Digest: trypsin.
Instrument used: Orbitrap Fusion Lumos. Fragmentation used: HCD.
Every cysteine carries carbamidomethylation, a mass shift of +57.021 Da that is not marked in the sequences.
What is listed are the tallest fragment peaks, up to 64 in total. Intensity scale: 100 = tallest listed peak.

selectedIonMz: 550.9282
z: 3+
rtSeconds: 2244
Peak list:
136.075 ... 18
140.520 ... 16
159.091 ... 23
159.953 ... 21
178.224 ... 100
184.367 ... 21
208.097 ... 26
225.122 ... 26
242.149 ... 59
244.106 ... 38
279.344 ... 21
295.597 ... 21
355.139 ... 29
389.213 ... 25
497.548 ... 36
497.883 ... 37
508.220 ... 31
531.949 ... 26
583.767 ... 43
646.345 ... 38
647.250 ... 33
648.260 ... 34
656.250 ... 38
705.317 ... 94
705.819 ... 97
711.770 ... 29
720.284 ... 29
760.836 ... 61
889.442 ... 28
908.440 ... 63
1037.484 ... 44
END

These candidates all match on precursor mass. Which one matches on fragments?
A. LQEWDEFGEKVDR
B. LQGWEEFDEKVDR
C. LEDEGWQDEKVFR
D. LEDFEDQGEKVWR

It is B, LQGWEEFDEKVDR. The matched b and y ions number 4 for A, 7 for B, 0 for C and 0 for D.

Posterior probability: 0.99
Matched peaks: 389.213 y_3, 646.345 y_5, 908.440 y_7, 1037.484 y_8, 583.767 y_9 2+, 705.317 y_11 2+, 242.149 b_2, 760.836 y_12-NH3 2+, 225.122 b_2-NH3, 159.091 imm. W, 705.819 y_11 2+ 13C